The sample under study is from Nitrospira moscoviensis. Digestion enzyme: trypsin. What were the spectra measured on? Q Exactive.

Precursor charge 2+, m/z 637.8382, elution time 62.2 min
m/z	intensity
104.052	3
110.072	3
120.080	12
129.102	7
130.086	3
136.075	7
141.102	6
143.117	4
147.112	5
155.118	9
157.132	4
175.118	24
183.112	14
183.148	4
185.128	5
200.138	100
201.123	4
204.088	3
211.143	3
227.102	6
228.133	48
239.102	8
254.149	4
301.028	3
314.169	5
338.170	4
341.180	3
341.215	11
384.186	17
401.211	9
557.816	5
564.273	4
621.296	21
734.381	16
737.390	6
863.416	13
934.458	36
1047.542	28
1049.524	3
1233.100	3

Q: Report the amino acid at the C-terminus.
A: R = arginine.

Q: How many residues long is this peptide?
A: The peptide is 11 residues long.

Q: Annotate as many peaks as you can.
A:
  175.118 y1+ +R
  401.211 y3+ +PE
  564.273 y4+ +Y
  621.296 y5+ +G
  734.381 y6+ +I
  863.416 y7+ +E
  934.458 y8+ +A
  1047.542 y9+ +I
  228.133 b2+ +NI
  341.215 b3+ +I
  384.186 y3-NH3+
  200.138 a2+
  157.132 internal IA-CO
  185.128 internal IA
  227.102 internal PE
  314.169 internal IAE
  136.075 Imm-Y

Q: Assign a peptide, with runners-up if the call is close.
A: NIIAEIGYPER (high)